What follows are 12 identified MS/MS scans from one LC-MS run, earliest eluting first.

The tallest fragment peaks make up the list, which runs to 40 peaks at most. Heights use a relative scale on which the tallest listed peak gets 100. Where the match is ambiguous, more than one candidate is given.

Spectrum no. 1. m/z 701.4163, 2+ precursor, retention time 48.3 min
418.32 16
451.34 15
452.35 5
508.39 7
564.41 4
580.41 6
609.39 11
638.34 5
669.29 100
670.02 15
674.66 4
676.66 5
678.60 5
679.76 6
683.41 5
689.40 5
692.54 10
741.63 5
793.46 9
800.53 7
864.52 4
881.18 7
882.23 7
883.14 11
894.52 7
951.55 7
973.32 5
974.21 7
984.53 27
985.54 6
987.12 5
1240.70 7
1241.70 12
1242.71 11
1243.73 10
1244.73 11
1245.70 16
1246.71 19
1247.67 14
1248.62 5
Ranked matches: {"(tmtpro)-LPYDASK(tmtpro)": 0.95}
Elemental formula: C52[13C]14H106N10[15N]4O18
Explained intensity: 25%
Neutral mass: 1400.818 Da
Order taken from the database: P2-D4
Explained peaks:
984.53 y6
418.32 b1
451.34 y1
609.39 y3
692.54 p-H2O++
793.46 b4
951.55 b6
985.54 y6 13C
452.35 y1 13C
864.52 b5

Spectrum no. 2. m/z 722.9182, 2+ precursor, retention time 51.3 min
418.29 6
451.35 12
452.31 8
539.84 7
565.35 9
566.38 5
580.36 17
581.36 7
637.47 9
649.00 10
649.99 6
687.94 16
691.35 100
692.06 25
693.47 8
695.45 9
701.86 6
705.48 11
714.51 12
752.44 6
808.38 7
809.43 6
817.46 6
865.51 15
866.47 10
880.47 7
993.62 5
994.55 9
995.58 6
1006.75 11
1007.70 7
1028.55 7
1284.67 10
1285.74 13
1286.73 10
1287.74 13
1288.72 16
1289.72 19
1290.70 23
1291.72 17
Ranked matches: {"(tmtpro)-LFQDGEK(tmtpro)": 0.99}
Elemental formula: C53[13C]14H107N11[15N]4O19
Explained intensity: 25%
Species: Homo sapiens
Neutral mass: 1443.822 Da
Order taken from the database: none
Explained peaks:
580.36 y2
865.51 b5
451.35 y1
866.47 b5 13C
994.55 b6
565.35 b2
637.47 y3
693.47 b3
808.38 b4
581.36 y2 13C
880.47 y5
752.44 y4
995.58 b6 13C
418.29 b1

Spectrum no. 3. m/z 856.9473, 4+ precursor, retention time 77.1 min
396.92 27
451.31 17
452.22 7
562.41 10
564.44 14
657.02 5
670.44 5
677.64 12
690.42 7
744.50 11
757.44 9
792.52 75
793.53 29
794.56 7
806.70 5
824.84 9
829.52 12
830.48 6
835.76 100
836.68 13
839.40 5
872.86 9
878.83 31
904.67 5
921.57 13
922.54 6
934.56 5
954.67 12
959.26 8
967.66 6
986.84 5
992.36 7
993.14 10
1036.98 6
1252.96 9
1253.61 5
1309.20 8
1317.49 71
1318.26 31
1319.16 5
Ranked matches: {"(tmtpro)-FAFSPLSEEEEEDEQK(tmtpro)EPMLK(tmtpro)": 0.99}
Elemental formula: C134[13C]21H241N27[15N]6O50S
Explained intensity: 46%
Species: Homo sapiens
Neutral mass: 3423.760 Da
Order taken from the database: F1-F3, P5-L6, S7-Q15, P18-M19
Explained peaks:
792.52 y4
1317.49 b17++
793.53 y4 13C
396.92 y4++
451.31 y1
564.44 y2
921.57 y5
677.64 y6++
757.44 b4
1252.96 b16++
967.66 b6
922.54 y5 13C
670.44 b3

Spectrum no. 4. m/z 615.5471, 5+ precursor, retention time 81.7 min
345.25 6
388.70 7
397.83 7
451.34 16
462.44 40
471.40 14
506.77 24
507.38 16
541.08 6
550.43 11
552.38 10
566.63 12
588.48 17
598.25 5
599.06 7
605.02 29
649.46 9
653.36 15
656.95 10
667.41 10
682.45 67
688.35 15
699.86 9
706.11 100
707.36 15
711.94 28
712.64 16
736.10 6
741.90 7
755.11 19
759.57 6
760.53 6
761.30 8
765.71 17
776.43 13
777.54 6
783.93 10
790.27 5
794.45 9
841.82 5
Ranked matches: {"(tmtpro)-TATESFASDPILYRPVAVALDTK(tmtpro)": 0.90}
Elemental formula: C127[13C]14H227N29[15N]4O42
Explained intensity: 18%
Species: Homo sapiens
Neutral mass: 3072.699 Da
Order taken from the database: T1-S5, S8-L20
Explained peaks:
711.94 y17+++
451.34 y1
688.35 y16+++
776.43 b5-H2O
550.43 a3 or b8++
667.41 y3
552.38 y2
794.45 b5
777.54 b5-H2O 13C

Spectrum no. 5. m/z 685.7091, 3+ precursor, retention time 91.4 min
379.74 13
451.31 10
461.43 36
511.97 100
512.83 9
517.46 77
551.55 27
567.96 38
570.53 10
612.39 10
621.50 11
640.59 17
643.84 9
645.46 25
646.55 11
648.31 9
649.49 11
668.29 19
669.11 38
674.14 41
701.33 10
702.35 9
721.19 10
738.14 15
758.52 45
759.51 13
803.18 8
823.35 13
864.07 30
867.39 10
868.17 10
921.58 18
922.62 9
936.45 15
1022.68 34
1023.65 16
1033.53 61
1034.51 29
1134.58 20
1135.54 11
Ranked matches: {"(tmtpro)-ILNLYTPLNEFEER": 0.90}
Elemental formula: C88[13C]7H148N20[15N]2O28
Explained intensity: 73%
Species: Homo sapiens
Neutral mass: 2054.105 Da
Order taken from the database: I1-N3, E10-R14
Explained peaks:
511.97 b6++
517.46 y8++
1033.53 y8
758.52 b4
674.14 b9++
567.96 y9++
461.43 b5++
1022.68 b6
1034.51 y8 13C
551.55 b7-H2O++
645.46 b3
1134.58 y9
921.58 b5
1023.65 b6 13C
936.45 y7
823.35 y6
759.51 b4 13C
649.49 y10++
646.55 b3 13C
1135.54 y9 13C
922.62 b5 13C
803.18 b11-H2O++

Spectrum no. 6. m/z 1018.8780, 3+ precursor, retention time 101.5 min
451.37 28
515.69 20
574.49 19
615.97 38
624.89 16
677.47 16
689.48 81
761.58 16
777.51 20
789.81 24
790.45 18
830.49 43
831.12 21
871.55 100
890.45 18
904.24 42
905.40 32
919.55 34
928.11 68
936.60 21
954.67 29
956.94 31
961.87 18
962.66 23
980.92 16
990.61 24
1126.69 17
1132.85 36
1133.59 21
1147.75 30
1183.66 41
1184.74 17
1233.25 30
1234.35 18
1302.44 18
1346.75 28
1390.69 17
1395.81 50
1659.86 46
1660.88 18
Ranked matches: {"(tmtpro)-DPLFLTGVTFPSEYPIYEETK(tmtpro)": 0.90}
Elemental formula: C132[13C]14H218N24[15N]4O42
Explained intensity: 47%
Species: Homo sapiens
Neutral mass: 3053.612 Da
Order taken from the database: D1-F4, T6-V8, P11-S12, P15-T20
Explained peaks:
689.48 b10-H2O++
1395.81 b10
1659.86 y11
830.49 y11++
904.24 y12++
1183.66 y7
1147.75 b8
954.67 y13++
451.37 y1
1346.75 y8
936.60 b14++
777.51 b4
574.49 b8++
790.45 b12++
1660.88 y11 13C
890.45 b5
1184.74 y7 13C
624.89 b9++

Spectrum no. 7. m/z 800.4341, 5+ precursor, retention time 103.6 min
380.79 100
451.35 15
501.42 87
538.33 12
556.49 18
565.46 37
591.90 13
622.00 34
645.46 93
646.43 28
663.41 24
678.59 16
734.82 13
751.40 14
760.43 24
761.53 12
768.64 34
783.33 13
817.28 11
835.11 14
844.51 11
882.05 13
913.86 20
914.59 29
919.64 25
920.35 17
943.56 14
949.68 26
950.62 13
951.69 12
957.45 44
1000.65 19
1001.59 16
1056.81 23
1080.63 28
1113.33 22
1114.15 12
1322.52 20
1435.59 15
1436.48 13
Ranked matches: {"(tmtpro)-VLQPPPEQENVQYAGLDFEAILLQPGSPPDK(tmtpro)": 0.90}
Elemental formula: C170[13C]14H287N39[15N]4O55
Explained intensity: 59%
Species: Homo sapiens
Neutral mass: 3997.134 Da
Order taken from the database: V1-Q3, P4-V11, Q12-A14, G15-F18, E19-I21, P25-S27, P29-D30
Explained peaks:
380.79 y4++
645.46 b3
501.42 y7++
565.46 y8++
768.64 b11++
622.00 y9++
949.68 b14++
919.64 b6-NH3
760.43 y4
663.41 y3
1322.52 b21++
1001.59 y7
678.59 y10++
451.35 y1
1435.59 b23++
835.11 y13++
761.53 y4 13C

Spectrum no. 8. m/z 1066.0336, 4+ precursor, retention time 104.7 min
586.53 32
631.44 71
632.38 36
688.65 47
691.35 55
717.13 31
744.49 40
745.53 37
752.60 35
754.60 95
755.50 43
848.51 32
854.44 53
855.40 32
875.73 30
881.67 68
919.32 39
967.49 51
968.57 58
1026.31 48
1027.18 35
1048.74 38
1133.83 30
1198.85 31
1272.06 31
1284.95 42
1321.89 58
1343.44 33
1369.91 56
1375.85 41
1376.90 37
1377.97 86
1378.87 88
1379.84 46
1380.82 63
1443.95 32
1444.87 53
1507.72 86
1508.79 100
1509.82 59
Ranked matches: {"(tmtpro)-NVILTSGC(cam)IIGAC(cam)C(cam)NLNTFEVIPENTVIYGADC(cam)LR": 0.90}
Elemental formula: C177[13C]7H299N47[15N]2O58S4
Explained intensity: 38%
Species: Homo sapiens
Neutral mass: 4260.105 Da
Order taken from the database: N1-I3, T5-I10, G11-T18, F19-I22, P23-V27, G30-R35
Explained peaks:
1508.79 y13 13C
1377.97 b22++
1507.72 y13
631.44 b3
691.35 y6
854.44 y7
967.49 y8
1375.85 b10
744.49 b4
1376.90 b10 13C
632.38 b3 13C
855.40 y7 13C
1443.95 y25++
1133.83 b18++

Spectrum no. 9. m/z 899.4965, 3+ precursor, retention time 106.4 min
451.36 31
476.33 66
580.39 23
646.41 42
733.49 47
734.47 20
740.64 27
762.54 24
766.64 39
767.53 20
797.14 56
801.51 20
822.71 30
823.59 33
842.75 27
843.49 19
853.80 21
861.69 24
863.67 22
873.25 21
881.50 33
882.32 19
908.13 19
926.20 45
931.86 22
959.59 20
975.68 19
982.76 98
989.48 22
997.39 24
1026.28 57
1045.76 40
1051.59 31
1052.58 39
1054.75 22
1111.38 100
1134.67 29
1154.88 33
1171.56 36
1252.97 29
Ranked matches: {"(tmtpro)-LISLDLYDNQIEEISGLSTLR": 0.90}
Elemental formula: C113[13C]7H199N27[15N]2O40
Explained intensity: 55%
Species: Homo sapiens
Neutral mass: 2695.468 Da
Order taken from the database: L1-L6, Y7-Q10, E13-I14, T19-R21
Explained peaks:
1111.38 b17++
982.76 b14++
476.33 y4
1026.28 b15++
797.14 b11++
733.49 y7
926.20 y16++ or b13++
646.41 y6
1045.76 b16-H2O++
1154.88 b18++
1252.97 b20-H2O++
740.64 b10++
861.69 b12++
1054.75 b16++
734.47 y7 13C
959.59 b6
975.68 y9

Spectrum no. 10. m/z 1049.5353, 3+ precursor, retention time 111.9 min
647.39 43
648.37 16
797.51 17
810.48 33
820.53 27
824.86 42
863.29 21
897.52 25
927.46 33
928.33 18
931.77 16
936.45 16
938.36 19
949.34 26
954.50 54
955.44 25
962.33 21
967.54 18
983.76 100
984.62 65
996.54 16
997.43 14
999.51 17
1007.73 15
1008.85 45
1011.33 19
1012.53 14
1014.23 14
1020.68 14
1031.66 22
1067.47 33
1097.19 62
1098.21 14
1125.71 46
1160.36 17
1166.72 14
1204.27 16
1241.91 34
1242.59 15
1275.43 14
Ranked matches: {"(tmtpro)-C(cam)LEIYPQQADAMELLLGSYPEFVR": 0.90}
Elemental formula: C136[13C]7H221N31[15N]2O42S2
Explained intensity: 54%
Species: Homo sapiens
Neutral mass: 3145.584 Da
Order taken from the database: C1-I4, Y5-M12, P20-R24
Explained peaks:
983.76 b14++ or b5
1097.19 b16++
954.50 y8
1125.71 b17++
647.39 y5
1241.91 b19-H2O++
927.46 b13++
810.48 y6
1067.47 y9
820.53 b4
955.44 y8 13C
897.52 y7
1031.66 b15-H2O++
863.29 b12++
1160.36 b18-H2O++
648.37 y5 13C

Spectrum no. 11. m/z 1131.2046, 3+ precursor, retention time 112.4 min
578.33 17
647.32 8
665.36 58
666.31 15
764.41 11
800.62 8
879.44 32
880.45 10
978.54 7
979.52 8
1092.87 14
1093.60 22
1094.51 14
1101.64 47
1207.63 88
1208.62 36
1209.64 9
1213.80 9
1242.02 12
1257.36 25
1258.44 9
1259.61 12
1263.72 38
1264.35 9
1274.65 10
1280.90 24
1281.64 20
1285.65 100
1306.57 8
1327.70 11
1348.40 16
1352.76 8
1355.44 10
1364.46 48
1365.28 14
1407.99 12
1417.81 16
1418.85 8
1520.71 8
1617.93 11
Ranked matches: {"(tmtpro)-LMSANASDLPLSIEC(cam)FMNDVDVSGTMNR": 0.90}
Elemental formula: C135[13C]7H232N36[15N]2O49S4
Explained intensity: 49%
Species: Homo sapiens
Neutral mass: 3390.592 Da
Order taken from the database: L1-N5, A6-S7, D8-L11, S12-I13, E14-D19, G24-R28
Explained peaks:
1285.65 y23++
665.36 y6
1364.46 b22++
879.44 y8
1257.36 b20++
578.33 y5
1417.81 b11
666.31 y6 13C
1092.87 y19++ or b17++
1407.99 b23++
764.41 y7
1617.93 b13
880.45 y8 13C
1355.44 b22-H2O++
1418.85 b11 13C
979.52 b7
647.32 y6-H2O
978.54 y9

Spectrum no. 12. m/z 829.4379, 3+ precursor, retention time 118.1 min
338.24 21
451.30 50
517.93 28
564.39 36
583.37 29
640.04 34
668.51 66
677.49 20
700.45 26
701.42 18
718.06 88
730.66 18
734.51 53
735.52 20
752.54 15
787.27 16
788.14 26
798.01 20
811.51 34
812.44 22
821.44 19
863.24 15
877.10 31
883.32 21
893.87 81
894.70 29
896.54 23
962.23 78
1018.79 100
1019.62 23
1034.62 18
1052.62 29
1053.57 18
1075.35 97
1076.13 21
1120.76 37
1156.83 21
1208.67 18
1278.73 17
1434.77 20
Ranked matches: {"(tmtpro)-DSEGVEIMLGVC(cam)ASGLLIYR": 0.90}
Elemental formula: C102[13C]7H181N25[15N]2O34S2
Explained intensity: 69%
Species: Homo sapiens
Neutral mass: 2485.292 Da
Order taken from the database: D1-M8
Explained peaks:
1018.79 b17++
1075.35 b18++
718.06 b11++
962.23 b16++
668.51 b10++
734.51 y6
451.30 y3
564.39 y4
640.04 b9++
877.10 b14++
583.37 b8++
1052.62 y9
517.93 b7++ or y9-H2O++
896.54 b15-H2O++
1156.83 b19++
338.24 y2
677.49 y5
1434.77 b11
798.01 b12++
735.52 y6 13C
821.44 y7
1053.57 y9 13C
1208.67 y11
1278.73 b9

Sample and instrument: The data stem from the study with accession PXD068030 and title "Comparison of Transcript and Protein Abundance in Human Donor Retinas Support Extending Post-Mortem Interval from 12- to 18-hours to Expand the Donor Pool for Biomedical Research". Species of origin: Homo sapiens. Conditions of this sample: material: retina (macular punch inferior to fovea); mixed in multiplex: post-mortem interval 12 h and 18 h, 7 donors; fraction: high pH fraction 29% acetonitrile. Cleavage enzyme: trypsin. These are CID spectra acquired on Orbitrap Eclipse. Low-resolution MS/MS; allow 0.5 m/z on fragment masses.